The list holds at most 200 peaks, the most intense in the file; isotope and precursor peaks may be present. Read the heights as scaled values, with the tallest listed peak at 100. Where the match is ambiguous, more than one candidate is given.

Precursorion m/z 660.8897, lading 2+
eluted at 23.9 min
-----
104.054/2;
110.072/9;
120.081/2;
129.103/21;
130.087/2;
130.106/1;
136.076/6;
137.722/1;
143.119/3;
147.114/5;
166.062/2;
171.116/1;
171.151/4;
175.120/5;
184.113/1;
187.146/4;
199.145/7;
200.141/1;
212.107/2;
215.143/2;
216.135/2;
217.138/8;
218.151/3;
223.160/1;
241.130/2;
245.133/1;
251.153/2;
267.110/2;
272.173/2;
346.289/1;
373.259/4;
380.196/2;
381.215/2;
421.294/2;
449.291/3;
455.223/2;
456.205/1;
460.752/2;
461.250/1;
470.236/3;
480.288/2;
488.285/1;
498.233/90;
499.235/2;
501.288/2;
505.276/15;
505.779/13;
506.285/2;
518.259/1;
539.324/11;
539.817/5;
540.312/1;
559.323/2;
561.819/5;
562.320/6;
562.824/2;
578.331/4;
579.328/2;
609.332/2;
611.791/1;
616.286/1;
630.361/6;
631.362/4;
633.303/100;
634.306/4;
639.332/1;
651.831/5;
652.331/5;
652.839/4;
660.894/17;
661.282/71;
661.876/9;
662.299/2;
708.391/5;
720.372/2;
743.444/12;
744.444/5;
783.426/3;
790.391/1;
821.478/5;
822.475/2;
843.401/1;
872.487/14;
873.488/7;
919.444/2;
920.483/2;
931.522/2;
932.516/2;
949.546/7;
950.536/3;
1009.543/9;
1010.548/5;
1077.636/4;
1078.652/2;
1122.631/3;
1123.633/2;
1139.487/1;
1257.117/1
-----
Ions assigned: 175.120 y(1), 373.259 y(3), 488.285 y(4), 559.323 y(5), 630.361 y(6), 743.444 y(7), 872.487 y(8), 1009.543 y(9), 505.276 y(9)++, 1122.631 y(10), 561.819 y(10)++, 199.145 b(2), 449.291 b(4), 578.331 b(5), 171.151 a(2), 421.294 a(4), 380.196 int(IHE), 110.072 H immonium, 505.779 y(9)++ M+1, 506.285 y(9)++ M+2, 562.320 y(10)++ M+1, 562.824 y(10)++ M+2, 631.362 y(6) M+1, 744.444 y(7) M+1, 873.488 y(8) M+1, 1010.548 y(9) M+1, 1123.633 y(10) M+1
Candidate: VVIHEIAADVVR (confidence 0.99)
Modifications: none
Calculated mass: 1319.7561 Da
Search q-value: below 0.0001
Protein: Translocation and assembly module TamB C-terminal domain-containing protein (C3Y92_15395, A0A4P6I3R0)
Location: 113-124
Neutral mass: 1319.765 Da

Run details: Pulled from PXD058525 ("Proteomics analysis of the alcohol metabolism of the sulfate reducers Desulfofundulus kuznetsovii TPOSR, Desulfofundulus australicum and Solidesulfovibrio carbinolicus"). Conditions of this sample: material: cells; genotype: wild type; treatment: electron donor: methanol; dose: 20 mM; medium: sulfate basal medium with cobalt and vitamin B12; time: mid-exponential phase. The enzyme used for digestion was trypsin. The measurements used Orbitrap Exploris 480 as the mass spectrometer and HCD for fragmentation.